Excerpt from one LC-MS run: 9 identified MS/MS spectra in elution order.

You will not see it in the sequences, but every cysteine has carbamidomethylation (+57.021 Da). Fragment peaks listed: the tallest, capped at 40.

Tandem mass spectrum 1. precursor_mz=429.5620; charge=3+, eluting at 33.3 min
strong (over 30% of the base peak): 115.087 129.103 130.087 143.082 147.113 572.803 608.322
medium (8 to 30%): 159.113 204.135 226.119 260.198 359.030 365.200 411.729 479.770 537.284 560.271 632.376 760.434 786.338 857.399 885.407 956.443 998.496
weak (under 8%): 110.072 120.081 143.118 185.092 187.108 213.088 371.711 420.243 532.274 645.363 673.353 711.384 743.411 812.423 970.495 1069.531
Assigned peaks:
115.087  a2+
129.103  y1-H2O+
130.087  y1-NH3+
143.082  b2+
147.113  y1+
260.198  y2+
479.770  y8++
537.284  y9++
572.803  y10++
608.322  y11++
Peptide: AAADQDREAVLK (0.99)
Modifications: none
Explained intensity: 62%

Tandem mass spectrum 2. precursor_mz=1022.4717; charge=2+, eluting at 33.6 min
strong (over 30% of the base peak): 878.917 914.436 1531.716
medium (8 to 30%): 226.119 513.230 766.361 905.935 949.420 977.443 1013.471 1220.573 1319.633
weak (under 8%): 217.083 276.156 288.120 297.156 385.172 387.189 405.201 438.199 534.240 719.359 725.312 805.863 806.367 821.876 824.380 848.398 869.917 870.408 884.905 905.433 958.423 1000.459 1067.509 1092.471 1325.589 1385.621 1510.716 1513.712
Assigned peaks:
217.083  b2+
226.119  int PQ
276.156  y2+
288.120  b3+
297.156  int APQ
385.172  b4+
387.189  y3-H2O+
405.201  y3+
438.199  int PQPD
513.230  b5+
534.240  y4+
719.359  y6+
725.312  b7+
766.361  y13++
806.367  b8-H2O+
821.876  y14-NH3++
824.380  b8+
848.398  y7+
869.917  y15-H2O++
870.408  y15-NH3++
878.917  y15++
884.905  b16++
905.433  y16-H2O++
905.935  y16-H2O++ 13C
914.436  y16++
949.420  b17++
977.443  y8+
1013.471  precursor-H2O++
1067.509  b10+
1092.471  y9+
1220.573  y10+
1319.633  y11+
1325.589  b12+
1510.716  b14+
1513.712  y13-H2O+
1531.716  y13+
Peptide: TDAPQPDVKDEEGKEEEK (0.99)
Modifications: none
Explained intensity: 96%

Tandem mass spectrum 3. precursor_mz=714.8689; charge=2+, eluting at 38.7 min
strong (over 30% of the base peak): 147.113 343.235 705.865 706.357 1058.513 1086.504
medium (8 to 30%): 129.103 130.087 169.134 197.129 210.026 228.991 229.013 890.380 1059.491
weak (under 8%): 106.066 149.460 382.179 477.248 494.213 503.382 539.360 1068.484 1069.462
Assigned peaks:
129.103  y1-H2O+
130.087  y1-NH3+
147.113  y1+
169.134  int PV-CO
197.129  int PV
343.235  y3+
382.179  b3-H2O+
494.213  b8++
539.360  y5+
705.865  precursor-H2O++
706.357  precursor-NH3++
890.380  b7+
1058.513  a9+
1068.484  b9-H2O+
1069.462  b9-NH3+
1086.504  b9+
Peptide: QRDQTCTPVPVK (0.90)
Modifications: only the fixed ones
Explained intensity: 89%

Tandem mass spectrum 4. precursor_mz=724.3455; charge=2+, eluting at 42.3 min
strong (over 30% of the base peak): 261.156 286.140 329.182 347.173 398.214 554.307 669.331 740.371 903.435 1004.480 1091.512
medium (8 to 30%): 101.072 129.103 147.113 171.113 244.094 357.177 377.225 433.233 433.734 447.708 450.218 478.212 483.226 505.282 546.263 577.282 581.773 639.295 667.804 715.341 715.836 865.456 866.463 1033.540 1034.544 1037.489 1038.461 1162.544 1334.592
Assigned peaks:
129.103  y1-H2O+
147.113  y1+
171.113  b2+
244.094  int GDA
261.156  y2+
286.140  b3+
329.182  a4+
357.177  b4+
398.214  y3+
546.263  y10++
554.307  y5+
581.773  y11++
639.295  y12++
667.804  y13++
669.331  y6+
715.341  precursor-H2O++
715.836  precursor-NH3++
740.371  y7+
903.435  y8+
1004.480  y9+
1091.512  y10+
1162.544  y11+
1334.592  y13+
Peptide: LGDASTYADGVHNK (0.99)
Modifications: none
Explained intensity: 76%

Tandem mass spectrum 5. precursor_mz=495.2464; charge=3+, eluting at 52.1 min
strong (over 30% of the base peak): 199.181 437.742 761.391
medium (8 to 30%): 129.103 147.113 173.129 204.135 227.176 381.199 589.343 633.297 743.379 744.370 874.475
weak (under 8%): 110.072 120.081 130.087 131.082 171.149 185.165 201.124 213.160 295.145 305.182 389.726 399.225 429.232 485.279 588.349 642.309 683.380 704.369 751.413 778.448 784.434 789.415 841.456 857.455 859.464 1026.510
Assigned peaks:
129.103  y1-H2O+
130.087  y1-NH3+
147.113  y1+
173.129  a2+
201.124  b2+
588.349  y5+
633.297  y11-H2O++
642.309  y11++
751.413  y6+
1026.510  y9+
Peptide: SIEQSGMYGVREK (0.90)
Modifications: none
Explained intensity: 15%

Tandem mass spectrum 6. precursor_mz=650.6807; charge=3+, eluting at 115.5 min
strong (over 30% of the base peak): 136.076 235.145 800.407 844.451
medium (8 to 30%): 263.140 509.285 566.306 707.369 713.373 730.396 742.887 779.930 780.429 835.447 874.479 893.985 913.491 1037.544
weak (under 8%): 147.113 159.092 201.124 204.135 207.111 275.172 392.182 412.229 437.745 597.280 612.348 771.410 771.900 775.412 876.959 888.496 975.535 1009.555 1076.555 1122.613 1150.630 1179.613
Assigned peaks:
136.076  Y immonium
147.113  y1+
201.124  int IS
204.135  y2+
235.145  a2+
263.140  b2+
275.172  y3+
392.182  b3+
412.229  y4+
437.745  b8++
509.285  y5+
566.306  y6+
713.373  y7+
730.396  y14++
771.410  y15-NH3++
779.930  y15++
780.429  y15++ 13C
800.407  y8+
835.447  y16-H2O++
844.451  y16++
874.479  b8+
893.985  y17++
913.491  y9+
1009.555  a9+
1037.544  b9+
1076.555  y10+
1150.630  b10+
Peptide: YVEVGRVAYISFGPHAGK (0.99)
Modifications: none
Explained intensity: 89%

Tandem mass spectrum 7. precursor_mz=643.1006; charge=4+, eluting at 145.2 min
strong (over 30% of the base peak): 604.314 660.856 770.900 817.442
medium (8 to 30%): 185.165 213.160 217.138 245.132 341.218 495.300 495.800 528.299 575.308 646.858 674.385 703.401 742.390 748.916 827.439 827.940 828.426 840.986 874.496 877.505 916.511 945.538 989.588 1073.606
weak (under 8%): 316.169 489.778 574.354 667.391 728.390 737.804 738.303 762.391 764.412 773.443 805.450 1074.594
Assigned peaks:
185.165  int IV-CO
213.160  int IV
489.778  b9++
574.354  y5+
604.314  b12++
660.856  b13++
703.401  y6+
742.390  b14++
762.391  b15-NH3++
764.412  b7+
770.900  b15++
817.442  y7+
827.439  b16++
827.940  b16++ 13C
877.505  b8+
916.511  y8+
Peptide: NLRVGSHITGGDIYGIVNENSLIK (0.90)
Modifications: none
Explained intensity: 60%

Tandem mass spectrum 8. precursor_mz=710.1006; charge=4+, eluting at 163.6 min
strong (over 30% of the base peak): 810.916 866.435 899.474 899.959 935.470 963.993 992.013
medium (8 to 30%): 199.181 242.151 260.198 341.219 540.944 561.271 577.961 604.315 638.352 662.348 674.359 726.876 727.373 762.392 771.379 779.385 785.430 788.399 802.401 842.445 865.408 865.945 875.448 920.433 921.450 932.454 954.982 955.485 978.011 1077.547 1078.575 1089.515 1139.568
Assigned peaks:
540.944  y14+++
561.271  b5+
662.348  y11++
674.359  b6+
726.876  y12++
727.373  y12++ 13C
762.392  y13++
771.379  b7-NH3+
788.399  b7+
802.401  b20+++
810.916  y14++
865.945  y15-H2O++
866.435  y15-NH3++
932.454  y16++
1089.515  b9+
1139.568  y9+
Peptide: KETAMINWDQPAEAIHNWIRGNDK (0.90)
Modifications: none
Explained intensity: 41%

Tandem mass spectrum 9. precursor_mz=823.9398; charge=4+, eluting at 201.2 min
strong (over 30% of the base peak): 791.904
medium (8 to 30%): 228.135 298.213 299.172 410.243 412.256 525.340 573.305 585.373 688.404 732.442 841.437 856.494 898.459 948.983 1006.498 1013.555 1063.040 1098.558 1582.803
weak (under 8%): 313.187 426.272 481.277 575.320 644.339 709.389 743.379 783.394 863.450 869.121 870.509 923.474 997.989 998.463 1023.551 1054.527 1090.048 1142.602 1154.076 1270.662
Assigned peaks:
228.135  b2+
298.213  int ALI
299.172  b3+
313.187  int QAL
410.243  int PALQ
412.256  b4+
426.272  int QALI
481.277  int PALQA
525.340  b5+
585.373  y5+
688.404  b6+
732.442  y6+
743.379  y13++
783.394  y14-NH3++
791.904  y14++
841.437  y15++
856.494  b8+
869.121  y24+++
898.459  y16++
923.474  y25+++
948.983  y17++
997.989  y18-NH3++
1006.498  y18++
1013.555  y9+
1054.527  y19-NH3++
1063.040  y19++
1090.048  y20-NH3++
1098.558  y20++
1142.602  y10+
1154.076  y21-NH3++
1270.662  y11+
1582.803  y14+
Peptide: VQALIYPALQALDTNVPSQQEGSHFPVLTR (0.99)
Modifications: none
Explained intensity: 89%

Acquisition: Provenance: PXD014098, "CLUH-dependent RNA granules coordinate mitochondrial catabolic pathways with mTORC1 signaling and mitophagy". Sample source (organism): Mus musculus. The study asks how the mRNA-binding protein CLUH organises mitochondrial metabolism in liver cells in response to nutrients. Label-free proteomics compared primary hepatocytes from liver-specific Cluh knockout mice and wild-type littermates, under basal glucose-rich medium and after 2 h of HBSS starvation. Recorded for this sample: material: primary hepatocytes; genotype: liver-specific Cluh knockout. Proteins were subjected to digestion with trypsin. Instrument: Q Exactive; fragmentation: HCD.